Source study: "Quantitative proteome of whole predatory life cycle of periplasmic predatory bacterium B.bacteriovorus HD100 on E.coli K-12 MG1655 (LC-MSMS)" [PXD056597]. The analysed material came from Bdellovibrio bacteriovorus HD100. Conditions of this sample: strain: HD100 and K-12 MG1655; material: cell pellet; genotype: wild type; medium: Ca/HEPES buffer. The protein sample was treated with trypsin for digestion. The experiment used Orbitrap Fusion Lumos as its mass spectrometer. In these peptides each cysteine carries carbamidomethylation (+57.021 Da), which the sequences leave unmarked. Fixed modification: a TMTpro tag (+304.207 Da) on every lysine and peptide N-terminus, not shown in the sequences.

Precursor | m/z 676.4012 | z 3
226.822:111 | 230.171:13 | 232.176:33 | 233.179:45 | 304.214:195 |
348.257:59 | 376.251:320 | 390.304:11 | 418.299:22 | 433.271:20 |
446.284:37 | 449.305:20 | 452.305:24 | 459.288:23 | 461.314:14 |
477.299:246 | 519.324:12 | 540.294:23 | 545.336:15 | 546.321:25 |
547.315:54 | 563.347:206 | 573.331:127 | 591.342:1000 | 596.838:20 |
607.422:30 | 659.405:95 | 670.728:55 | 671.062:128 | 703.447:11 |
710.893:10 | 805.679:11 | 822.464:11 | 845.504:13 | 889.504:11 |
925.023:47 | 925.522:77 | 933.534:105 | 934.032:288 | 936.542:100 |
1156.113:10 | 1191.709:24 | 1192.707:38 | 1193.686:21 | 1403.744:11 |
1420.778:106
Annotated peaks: [(607.422, "y2 +KR"), (304.214, "y2++"), (461.314, "b1 +R"), (703.447, "b3 +IE"), (540.294, "b7++"), (596.838, "b8++ +I"), (1420.778, "b10 +ID"), (710.893, "b10++"), (1403.744, "b10-NH3"), (670.728, "p-NH3+++"), (671.062, "p-NH3+++ M+1")]
Likeliest peptide: RIESSMAIIDKR [0.90]
Modifications: only the fixed ones
Formula: C75[13C]14H157N21[15N]4O25S
Monoisotopic mass: 2026.1854 Da
Intensity explained: 16%
Cleavages seen: 5 of 11
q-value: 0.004
Protein: Ribose-phosphate pyrophosphokinase (prs, Q6MJR5)
Position in protein: 185-196
Taxon: Bdellovibrio bacteriovorus
Residues the ladder does not order: I2-E3, S4-A7, I9-D10, K11-R12